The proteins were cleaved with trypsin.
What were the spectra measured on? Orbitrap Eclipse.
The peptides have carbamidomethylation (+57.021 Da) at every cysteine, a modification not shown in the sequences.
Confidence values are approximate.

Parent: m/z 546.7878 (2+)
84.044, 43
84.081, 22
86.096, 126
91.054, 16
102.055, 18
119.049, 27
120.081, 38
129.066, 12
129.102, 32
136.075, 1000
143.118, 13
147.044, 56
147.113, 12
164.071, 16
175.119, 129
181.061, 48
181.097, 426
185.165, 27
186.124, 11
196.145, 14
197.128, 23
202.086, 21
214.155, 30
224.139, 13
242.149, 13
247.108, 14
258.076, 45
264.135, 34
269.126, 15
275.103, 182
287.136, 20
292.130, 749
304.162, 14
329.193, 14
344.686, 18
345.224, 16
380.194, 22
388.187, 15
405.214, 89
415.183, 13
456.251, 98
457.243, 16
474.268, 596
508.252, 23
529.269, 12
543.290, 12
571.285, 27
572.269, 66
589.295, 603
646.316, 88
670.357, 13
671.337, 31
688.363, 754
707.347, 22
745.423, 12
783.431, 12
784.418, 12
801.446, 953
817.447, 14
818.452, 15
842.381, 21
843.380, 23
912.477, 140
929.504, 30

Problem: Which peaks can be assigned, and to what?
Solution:
175.12 → y1 +R
304.16 → y2 +E
474.27 → y4 +GL
589.30 → y5 +N(+0.98)
688.36 → y6 +V
344.69 → y6²⁺
801.45 → y7 +I
929.50 → y8 +Q
292.13 → b2 +YQ
405.21 → b3 +I
287.14 → y2-NH3
457.24 → y4-NH3
571.29 → y5-H2O
572.27 → y5-NH3
670.36 → y6-H2O
671.34 → y6-NH3
783.43 → y7-H2O
784.42 → y7-NH3
912.48 → y8-NH3
275.10 → b2-NH3
388.19 → b3-NH3
264.14 → a2
214.16 → QI-CO internal
242.15 → QI internal
415.18 → N(+0.98)GLE internal
84.04 → immonium E-H2O
86.10 → immonium L/I
102.06 → immonium E
136.08 → immonium Y

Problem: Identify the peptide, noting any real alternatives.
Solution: {"YQIVN(+0.98)GLER": "confident, 99%"}

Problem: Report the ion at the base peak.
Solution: m/z 136.075: immonium Y, the immonium ion of tyrosine.

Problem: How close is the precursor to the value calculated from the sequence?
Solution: The calculated m/z is 546.7878, so the error is -0.1 ppm.

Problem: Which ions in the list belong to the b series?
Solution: b2 and b3.